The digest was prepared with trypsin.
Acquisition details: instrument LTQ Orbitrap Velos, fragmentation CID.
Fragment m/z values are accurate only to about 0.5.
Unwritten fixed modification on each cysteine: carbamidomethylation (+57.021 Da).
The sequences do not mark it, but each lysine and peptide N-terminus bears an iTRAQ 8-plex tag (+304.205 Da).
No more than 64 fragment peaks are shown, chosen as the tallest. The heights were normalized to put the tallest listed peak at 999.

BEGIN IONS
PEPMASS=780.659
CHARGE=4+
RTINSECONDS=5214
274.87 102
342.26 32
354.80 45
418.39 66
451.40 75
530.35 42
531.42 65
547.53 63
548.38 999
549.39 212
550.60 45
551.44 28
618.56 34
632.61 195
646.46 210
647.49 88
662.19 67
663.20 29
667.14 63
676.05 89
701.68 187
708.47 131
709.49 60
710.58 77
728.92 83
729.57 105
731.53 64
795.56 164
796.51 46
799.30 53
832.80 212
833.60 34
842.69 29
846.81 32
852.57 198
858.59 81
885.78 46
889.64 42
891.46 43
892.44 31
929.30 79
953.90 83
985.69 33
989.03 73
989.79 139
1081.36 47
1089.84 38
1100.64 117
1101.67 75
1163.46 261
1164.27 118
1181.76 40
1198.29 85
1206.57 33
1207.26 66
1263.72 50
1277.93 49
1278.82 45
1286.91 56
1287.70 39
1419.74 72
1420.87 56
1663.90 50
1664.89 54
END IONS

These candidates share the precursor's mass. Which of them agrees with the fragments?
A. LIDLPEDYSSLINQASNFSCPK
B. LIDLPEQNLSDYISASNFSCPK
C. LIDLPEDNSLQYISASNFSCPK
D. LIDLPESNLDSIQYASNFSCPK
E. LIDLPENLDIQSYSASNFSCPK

The answer is A. b and y ions matched to peaks: 16 for A, 11 for B, 12 for C, 10 for D and 10 for E.

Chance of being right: 99%
Peak annotations: y2++ (274.87); y3++ (354.80); b1 (418.39); y1 (451.40); y2-H2O (530.35); y2 (548.38); y2 isotope (549.39); a3 (618.56); b8++ (632.61); b3 (646.46); b3 isotope (647.49); b9++ (676.05); y3 (708.47); y3 isotope (709.49); y10++ (728.92); a4 (731.53); y4 (795.56); y4 isotope (796.51); b12++ (832.80); y13++ (885.78); b13++ (889.64); y14++ (929.30); b14++ (953.90); b6 (985.69); b15++ (989.03); b17++ (1089.84); b7 (1100.64); b7 isotope (1101.67); b18++ (1163.46); b19++ (1206.57); b8 (1263.72); b10-H2O (1419.74); b10-H2O isotope (1420.87); b12 (1663.90)